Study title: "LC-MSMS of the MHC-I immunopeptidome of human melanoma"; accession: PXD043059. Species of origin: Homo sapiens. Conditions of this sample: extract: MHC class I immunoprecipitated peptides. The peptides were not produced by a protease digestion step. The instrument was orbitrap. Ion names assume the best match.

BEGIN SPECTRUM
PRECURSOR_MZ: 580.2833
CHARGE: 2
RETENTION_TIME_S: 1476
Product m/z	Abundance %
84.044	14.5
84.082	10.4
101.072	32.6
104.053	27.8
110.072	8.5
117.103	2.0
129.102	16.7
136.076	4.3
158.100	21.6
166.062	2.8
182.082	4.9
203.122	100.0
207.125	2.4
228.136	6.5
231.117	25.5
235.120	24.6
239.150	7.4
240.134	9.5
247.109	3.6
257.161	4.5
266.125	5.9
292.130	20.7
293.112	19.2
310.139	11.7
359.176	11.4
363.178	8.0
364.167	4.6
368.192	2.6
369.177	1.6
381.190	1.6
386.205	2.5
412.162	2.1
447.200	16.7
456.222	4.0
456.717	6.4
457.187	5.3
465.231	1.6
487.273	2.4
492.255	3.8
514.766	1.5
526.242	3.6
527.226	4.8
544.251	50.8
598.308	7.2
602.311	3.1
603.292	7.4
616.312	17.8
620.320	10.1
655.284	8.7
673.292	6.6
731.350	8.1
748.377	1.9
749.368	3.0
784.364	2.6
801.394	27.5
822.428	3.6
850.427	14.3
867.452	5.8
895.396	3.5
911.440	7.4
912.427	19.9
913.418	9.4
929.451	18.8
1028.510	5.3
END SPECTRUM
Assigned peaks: y1+ = 182.082, y2+ = 310.139, y3+ = 447.200, y4+ = 544.251, y5+ = 673.292, y6+ = 801.394, y7+ = 929.451, y7++ = 465.231, y8+ = 1028.510, y8++ = 514.766, b2+ = 231.117, b3+ = 359.176, b4+ = 487.273, b5+ = 616.312, b7+ = 850.427, y2-H2O+ = 292.130, y2-NH3+ = 293.112, y4-H2O+ = 526.242, y4-NH3+ = 527.226, y5-H2O+ = 655.284, y6-NH3+ = 784.364, y7-H2O+ = 911.440, y7-NH3+ = 912.427, y7-H2O++ = 456.222, y7-NH3++ = 456.717, b5-H2O+ = 598.308, a2+ = 203.122, a7+ = 822.428, internal PH-CO = 207.125, internal VQ = 228.136, internal PH = 235.120, internal QK = 257.161, internal HQ = 266.125, internal PHQ = 363.178, internal QKE-H2O = 368.192, internal QKE = 386.205, internal KEPH = 492.255, imm(E-H2O) = 84.044, imm(K-NH3) = 84.082, imm(Q) = 101.072, imm(M) = 104.053, imm(H) = 110.072, imm(Y) = 136.076
Match: MVQKEPHQY
Conf.: high, 99%
Modifications: none
Monoisotopic mass: 1158.5492 Da
Explained intensity: 82%
Bonds covered: 8 of 8
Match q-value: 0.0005
Precursor neutral mass: 1158.552 Da
Stretches of unproven order: none